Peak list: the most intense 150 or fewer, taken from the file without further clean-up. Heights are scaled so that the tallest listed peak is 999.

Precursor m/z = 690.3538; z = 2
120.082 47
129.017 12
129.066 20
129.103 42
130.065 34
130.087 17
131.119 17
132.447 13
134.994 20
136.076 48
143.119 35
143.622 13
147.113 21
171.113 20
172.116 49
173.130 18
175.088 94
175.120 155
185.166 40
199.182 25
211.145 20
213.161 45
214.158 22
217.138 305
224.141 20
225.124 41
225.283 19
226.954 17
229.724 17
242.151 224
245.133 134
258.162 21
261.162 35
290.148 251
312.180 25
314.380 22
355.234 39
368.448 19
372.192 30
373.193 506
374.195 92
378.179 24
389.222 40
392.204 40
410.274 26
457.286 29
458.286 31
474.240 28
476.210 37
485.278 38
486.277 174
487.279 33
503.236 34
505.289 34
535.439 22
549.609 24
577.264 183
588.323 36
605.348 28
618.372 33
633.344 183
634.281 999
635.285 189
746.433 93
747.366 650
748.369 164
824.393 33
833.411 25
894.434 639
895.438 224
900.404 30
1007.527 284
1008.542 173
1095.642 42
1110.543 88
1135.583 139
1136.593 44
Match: MLQLFIGTADDR, 99%
Elemental formula: C60H98N16O19S; Theoretical neutral mass: 1378.6915 Da; Precursor mass error: +1.1 ppm; Explained intensity: 79%; Bonds covered: 9 of 11; From protein: Nuclear factor of activated T-cells, cytoplasmic 1 (NFATC1, O95644); Location: 473-484; Residues the ladder does not order: M1-L2, A9-D10
Matched peaks: 120.082: immonium F | 143.119: IG-CO internal | 171.113: IG internal | 175.120: y1 | 214.158: LQ-CO internal | 217.138: a2 | 242.151: LQ internal | 245.133: b2 | 261.162: LF internal | 290.148: y2 | 355.234: LQL internal | 373.193: b3 | 374.195: b3 M+1 | 389.222: QLF internal | 476.210: y4 | 486.277: b4 | 487.279: b4 M+1 | 577.264: y5 | 605.348: a5 | 633.344: b5 | 634.281: y6 | 635.285: y6 M+1 | 746.433: b6 | 747.366: y7 | 748.369: y7 M+1 | 894.434: y8 | 895.438: y8 M+1 | 1007.527: y9 | 1135.583: y10 | 1136.593: y10 M+1

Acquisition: The sample is from Homo sapiens. Fragmentation used: HCD.